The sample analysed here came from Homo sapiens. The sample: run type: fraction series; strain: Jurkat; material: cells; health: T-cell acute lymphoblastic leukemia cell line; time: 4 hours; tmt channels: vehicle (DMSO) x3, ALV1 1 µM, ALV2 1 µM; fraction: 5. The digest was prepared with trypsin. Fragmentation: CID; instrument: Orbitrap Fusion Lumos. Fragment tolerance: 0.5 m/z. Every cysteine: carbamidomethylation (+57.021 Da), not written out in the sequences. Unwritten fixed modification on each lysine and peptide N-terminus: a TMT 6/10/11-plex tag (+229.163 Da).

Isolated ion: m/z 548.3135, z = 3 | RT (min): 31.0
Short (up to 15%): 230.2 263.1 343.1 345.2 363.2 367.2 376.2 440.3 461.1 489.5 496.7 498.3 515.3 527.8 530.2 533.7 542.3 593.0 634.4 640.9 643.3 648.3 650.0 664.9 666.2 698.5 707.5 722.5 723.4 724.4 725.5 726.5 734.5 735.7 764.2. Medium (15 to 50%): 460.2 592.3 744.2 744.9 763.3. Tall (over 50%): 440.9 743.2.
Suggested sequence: DDSTDFKK
How sure: secure
Not ruled out: n/a
Mods: only the fixed ones | Formula: C64[13C]12H122N13[15N]3O23 | Monoisotopic mass: 1641.9182 Da | Share of listed intensity explained: 48% | Backbone bonds with an ion: 5 of 7 | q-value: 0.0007 | Protein: Protein phosphatase 1 regulatory subunit 12A (PPP1R12A, O14974) | Taxon: Homo sapiens | Observed mass: 1641.919 Da
Ions assigned: 440.9 = y3^2; 763.3 = b5; 592.3 = y6^2; 460.2 = b2; 650.0 = y7^2; 764.2 = b5 iso1; 345.2 = b1; 376.2 = y1; 634.4 = b7^2; 498.3 = y4^2; 461.1 = b2 iso1